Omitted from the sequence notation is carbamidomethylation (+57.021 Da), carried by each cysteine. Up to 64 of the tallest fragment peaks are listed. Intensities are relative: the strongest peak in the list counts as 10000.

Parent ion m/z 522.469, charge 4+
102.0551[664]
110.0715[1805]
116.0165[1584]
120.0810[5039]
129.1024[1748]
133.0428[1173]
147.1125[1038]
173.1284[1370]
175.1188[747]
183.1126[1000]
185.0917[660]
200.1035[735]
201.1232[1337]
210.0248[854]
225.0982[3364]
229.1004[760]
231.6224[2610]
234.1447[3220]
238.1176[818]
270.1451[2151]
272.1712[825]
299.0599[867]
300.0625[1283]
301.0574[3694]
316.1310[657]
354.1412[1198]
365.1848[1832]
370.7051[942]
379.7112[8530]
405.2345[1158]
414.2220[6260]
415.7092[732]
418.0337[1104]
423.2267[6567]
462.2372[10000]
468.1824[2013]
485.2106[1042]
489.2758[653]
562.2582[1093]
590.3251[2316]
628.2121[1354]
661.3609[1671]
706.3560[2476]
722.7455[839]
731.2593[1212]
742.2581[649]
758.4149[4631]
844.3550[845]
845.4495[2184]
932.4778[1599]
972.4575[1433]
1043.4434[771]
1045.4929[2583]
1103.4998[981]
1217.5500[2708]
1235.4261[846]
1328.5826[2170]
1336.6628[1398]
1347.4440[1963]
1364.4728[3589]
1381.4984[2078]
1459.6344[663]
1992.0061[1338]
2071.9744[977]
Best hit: SHENCNQNMHEPFPMSK (secure, 99%)
Calculated monoisotopic mass: 2085.8455 Da; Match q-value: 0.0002; From protein: Serine/threonine-protein kinase 3 (STK3, Q13188); Protein's organism: Homo sapiens; Measured neutral mass: 2085.847 Da; Order not fixed by the main ion series: S1-H2, H10-E11, P12-F13
Ions assigned: 102.06: imm E, 110.07: imm H, 120.08: imm F, 129.10: y1-H2O, 133.04: imm C(cam), 147.11: y1, 225.10: b2, 229.10: internal PM, 231.62: y4 2+, 234.14: y2, 316.13: internal PMS, 354.14: b3, 365.18: y3, 462.24: y4, 468.18: b4, 628.21: b5, 706.36: y6, 731.26: b12-NH3 2+, 742.26: b6, 972.46: y8, 1103.50: y9, 1217.55: y10, 1235.43: b10-NH3, 1328.58: y11-NH3, 1364.47: b11-NH3, 1381.50: b11, 1459.63: y12

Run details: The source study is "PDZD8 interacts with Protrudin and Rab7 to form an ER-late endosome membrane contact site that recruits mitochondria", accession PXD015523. Species sampled: Homo sapiens. Sample details: strain: HCT116; material: cells; treatment: DSP crosslinking; extract: immunoprecipitation, on-bead tryptic digest. The proteins were cleaved with trypsin. MS used: Q Exactive Plus. Peaks come from MaxQuant's processed lists, in which most multiply charged fragments are given as 1+.